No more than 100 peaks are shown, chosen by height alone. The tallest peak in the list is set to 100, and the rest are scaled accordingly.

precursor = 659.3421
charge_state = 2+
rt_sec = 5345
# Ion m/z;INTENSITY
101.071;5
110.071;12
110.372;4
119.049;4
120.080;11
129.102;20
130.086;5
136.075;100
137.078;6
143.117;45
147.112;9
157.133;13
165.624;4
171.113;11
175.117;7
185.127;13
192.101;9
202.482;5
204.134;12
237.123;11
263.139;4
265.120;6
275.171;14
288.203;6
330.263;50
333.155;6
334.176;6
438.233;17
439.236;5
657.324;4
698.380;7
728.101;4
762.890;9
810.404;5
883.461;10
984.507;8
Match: GIYTGQFIYAGK
Probability: 0.99
PTMs: none; Calculated mass: 1316.6765 Da; Error: -5.2 ppm; Intensity explained: 64%; Bonds covered: 8 of 11; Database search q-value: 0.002; Observed mass: 1316.670 Da; Peptide ends: one end was not made by the enzyme; Stretches of unproven order: G1-I2, G5-Q6, F7-I8
Annotated peaks:
- 136.075: imm Y
- 143.117: a(2)
- 129.102: y(1)-H2O
- 438.233: y(4)
- 275.171: y(3)
- 204.134: y(2)
- 171.113: b(2)
- 120.080: imm F
- 883.461: y(8)
- 147.112: y(1)
- 984.507: y(9)
- 698.380: y(6)
- 137.078: imm Y M+1
- 334.176: b(3)
- 333.155: internal GQF
- 101.071: imm Q
- 130.086: y(1)-NH3
- 439.236: y(4) M+1

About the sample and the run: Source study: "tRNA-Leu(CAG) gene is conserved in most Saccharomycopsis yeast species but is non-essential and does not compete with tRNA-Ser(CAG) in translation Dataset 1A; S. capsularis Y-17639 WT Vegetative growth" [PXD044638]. Organism of origin: Saccharomycopsis capsularis. Protease used: trypsin. Precursors were fragmented using HCD; instrument: Q Exactive.